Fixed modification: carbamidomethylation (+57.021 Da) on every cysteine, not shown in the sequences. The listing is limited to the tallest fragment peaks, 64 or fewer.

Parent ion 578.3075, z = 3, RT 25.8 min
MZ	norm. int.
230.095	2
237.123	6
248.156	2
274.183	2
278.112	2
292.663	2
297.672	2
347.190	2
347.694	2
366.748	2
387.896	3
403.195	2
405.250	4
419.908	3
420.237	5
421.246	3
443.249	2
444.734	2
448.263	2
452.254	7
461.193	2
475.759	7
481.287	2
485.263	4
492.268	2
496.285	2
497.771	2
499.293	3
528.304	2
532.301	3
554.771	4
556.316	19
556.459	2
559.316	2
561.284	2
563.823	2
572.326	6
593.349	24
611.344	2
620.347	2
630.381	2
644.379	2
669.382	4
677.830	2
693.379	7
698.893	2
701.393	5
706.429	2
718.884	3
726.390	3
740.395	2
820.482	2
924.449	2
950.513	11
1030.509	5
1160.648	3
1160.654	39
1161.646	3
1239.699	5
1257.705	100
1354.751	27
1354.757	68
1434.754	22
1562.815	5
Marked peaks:
mz,ion
274.183,y2
499.293,y5
556.316,y6
693.379,y7
347.190,y7(2+)
950.513,y10
475.759,y10(2+)
532.301,y11(2+)
1160.654,y12
1257.705,y13
1354.757,y14
452.254,y14(3+)
572.326,y12-17(2+)
1239.699,y13-18
620.347,y13-18(2+)
669.382,y14-17(2+)
726.390,y15-17(2+)
924.449,b9-17
237.123,a2
405.250,PPPI internal
First choice: YTNPPPIGTVHGPAGVR (prob. 99%)
Mods: none; Elemental formula: C78H121N23O22; Precursor error: -2.9 ppm; Intensity explained: 62%; Backbone bonds with an ion: 9 of 16; Source protein: Limonene-1,2-epoxide hydrolase (CCNA_03056, A0A0H3CC86)

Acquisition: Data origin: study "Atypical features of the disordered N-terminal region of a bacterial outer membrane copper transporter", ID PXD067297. The origin of the sample is Caulobacter vibrioides NA1000. Conditions of this sample: strain: NA1000; medium: PYE. Proteins were subjected to digestion with trypsin. The instrument used was timsTOF Pro.